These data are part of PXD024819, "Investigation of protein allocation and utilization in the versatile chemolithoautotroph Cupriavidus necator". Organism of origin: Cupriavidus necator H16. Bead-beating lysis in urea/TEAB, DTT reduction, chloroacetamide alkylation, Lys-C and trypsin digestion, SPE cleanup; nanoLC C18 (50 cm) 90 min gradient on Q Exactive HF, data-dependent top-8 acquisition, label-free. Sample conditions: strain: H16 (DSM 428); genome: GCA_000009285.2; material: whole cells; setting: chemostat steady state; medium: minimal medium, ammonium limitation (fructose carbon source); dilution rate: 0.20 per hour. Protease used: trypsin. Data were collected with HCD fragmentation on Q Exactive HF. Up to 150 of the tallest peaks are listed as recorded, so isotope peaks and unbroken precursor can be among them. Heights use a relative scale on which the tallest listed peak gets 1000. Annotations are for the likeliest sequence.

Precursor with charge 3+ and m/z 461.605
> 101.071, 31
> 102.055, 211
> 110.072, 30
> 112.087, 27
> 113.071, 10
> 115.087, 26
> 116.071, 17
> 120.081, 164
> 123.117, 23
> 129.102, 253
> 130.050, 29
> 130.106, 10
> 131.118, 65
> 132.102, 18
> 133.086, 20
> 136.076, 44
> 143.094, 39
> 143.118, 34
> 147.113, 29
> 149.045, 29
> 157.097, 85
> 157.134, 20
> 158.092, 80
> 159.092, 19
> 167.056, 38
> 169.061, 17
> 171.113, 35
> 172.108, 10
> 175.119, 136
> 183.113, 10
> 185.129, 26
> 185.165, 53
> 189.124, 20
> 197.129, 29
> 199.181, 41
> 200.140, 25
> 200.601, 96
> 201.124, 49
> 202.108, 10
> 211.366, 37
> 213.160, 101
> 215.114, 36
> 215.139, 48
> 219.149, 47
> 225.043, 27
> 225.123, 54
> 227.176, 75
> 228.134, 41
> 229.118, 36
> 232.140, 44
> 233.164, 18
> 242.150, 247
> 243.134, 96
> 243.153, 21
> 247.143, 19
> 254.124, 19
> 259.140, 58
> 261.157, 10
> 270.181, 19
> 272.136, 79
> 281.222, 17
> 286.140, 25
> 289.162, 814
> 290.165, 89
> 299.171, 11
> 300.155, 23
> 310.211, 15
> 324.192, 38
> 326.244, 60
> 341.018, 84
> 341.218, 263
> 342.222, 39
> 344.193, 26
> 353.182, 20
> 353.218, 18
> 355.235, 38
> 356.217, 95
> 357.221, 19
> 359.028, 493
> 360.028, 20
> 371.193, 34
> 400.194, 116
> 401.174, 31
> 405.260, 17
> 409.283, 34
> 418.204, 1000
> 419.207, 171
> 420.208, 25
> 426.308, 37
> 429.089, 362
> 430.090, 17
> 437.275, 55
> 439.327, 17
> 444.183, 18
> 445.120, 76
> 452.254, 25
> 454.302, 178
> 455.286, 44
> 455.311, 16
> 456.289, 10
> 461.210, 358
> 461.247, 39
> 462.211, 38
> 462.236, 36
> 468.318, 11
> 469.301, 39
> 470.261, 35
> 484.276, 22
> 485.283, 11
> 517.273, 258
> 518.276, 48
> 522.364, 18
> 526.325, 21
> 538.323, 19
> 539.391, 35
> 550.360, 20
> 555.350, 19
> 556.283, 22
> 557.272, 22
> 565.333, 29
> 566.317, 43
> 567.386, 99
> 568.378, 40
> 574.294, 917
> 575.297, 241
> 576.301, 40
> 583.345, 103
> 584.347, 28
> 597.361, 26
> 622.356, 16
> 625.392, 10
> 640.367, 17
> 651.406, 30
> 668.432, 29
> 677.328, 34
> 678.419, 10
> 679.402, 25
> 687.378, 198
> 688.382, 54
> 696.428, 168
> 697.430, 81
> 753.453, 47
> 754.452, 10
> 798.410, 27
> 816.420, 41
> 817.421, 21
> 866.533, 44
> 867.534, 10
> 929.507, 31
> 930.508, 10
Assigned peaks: 175.119 is y1+ | 232.140 is y2+ | 289.162 is y3+ | 418.204 is y4+ | 517.273 is y5+ | 259.140 is y5++ | 574.294 is y6+ | 687.378 is y7+ | 344.193 is y7++ | 816.420 is y8+ | 929.507 is y9+ | 242.150 is b2+ | 341.218 is b3+ | 454.302 is b4+ | 567.386 is b5+ | 696.428 is b6+ | 866.533 is b8+ | 158.092 is y1-NH3+ | 215.114 is y2-NH3+ | 272.136 is y3-NH3+ | 400.194 is y4-H2O+ | 401.174 is y4-NH3+ | 200.601 is y4-H2O++ | 556.283 is y6-H2O+ | 557.272 is y6-NH3+ | 798.410 is y8-H2O+ | 225.123 is b2-NH3+ | 324.192 is b3-NH3+ | 437.275 is b4-NH3+ | 550.360 is b5-NH3+ | 678.419 is b6-H2O+ | 679.402 is b6-NH3+ | 426.308 is a4+ | 539.391 is a5+ | 668.432 is a6+ | 129.102 is int. GV-CO | 143.118 is int. LG-CO | 157.097 is int. GV | 171.113 is int. LG | 185.165 is int. VL-CO | 199.181 is int. LL-CO | 200.140 is int. QV-CO | 201.124 is int. VE-CO | 213.160 is int. VL | 215.139 is int. LE-CO | 227.176 is int. LL | 228.134 is int. QV | 229.118 is int. VE | 243.134 is int. LE | 270.181 is int. LGV | 286.140 is int. GVE | 300.155 is int. ELG | 326.244 is int. VLL | 356.217 is int. LLE | 455.286 is int. VLLE | 469.301 is int. LLEL | 101.071 is Q immonium | 102.055 is E immonium | 112.087 is R-NH3 immonium | 130.106 is int. GV-CO isotope | 243.153 is b2+ isotope | 290.165 is y3+ isotope | 342.222 is b3+ isotope | 357.221 is int. LLE isotope | 419.207 is y4+ isotope | 420.208 is y4+ 2nd isotope | 456.289 is int. VLLE isotope | 518.276 is y5+ isotope | 575.297 is y6+ isotope | 576.301 is y6+ 2nd isotope | 688.382 is y7+ isotope | 697.430 is b6+ isotope | 817.421 is y8+ isotope | 867.534 is b8+ isotope | 930.508 is y9+ isotope
Proposed peptide: LQVLLELGVEGGR, confident
Mods: none
Calculated monoisotopic mass: 1381.7929 Da
Bonds covered: 11 of 12
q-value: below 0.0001
Protein match: Amino acid aldolase or racemase (H16_B1211, Q0K1X3)
Order not shown by the fragments: L1-Q2